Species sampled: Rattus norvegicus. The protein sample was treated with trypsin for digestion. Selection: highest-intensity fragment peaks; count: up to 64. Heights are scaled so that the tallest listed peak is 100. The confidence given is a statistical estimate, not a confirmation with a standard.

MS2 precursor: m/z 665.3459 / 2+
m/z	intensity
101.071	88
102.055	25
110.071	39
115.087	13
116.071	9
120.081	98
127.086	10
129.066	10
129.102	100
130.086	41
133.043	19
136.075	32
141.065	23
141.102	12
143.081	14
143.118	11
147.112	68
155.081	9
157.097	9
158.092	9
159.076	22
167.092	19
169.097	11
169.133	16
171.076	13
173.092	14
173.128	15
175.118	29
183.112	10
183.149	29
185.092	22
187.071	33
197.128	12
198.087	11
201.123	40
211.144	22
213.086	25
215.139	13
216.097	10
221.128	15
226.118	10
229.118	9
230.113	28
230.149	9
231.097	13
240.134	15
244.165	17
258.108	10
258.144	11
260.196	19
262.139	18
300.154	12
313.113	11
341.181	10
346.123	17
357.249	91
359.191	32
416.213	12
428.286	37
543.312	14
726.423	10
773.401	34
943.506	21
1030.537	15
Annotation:
mz,ion
129.102,y1-18
357.249,y3
147.112,y1
130.086,y1-17
428.286,y4
773.401,y7
187.071,b2
359.191,internal SGIT
102.055,immonium E
159.076,a2
943.506,y9
260.196,y2
346.123,internal TED
1030.537,y10
240.134,internal LSG-18
543.312,y5
300.154,b3
258.144,internal LSG
Match: ADLSGITEDAPLK, probability 0.99
Chemical formula: C57H96N14O22; Monoisotopic mass: 1328.6824 Da; Error: -3.8 ppm; Backbone bonds with an ion: 9 of 12; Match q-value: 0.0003; Organism: Rattus norvegicus; Neutral mass: 1328.677 Da; Cleavage: one end was not made by the enzyme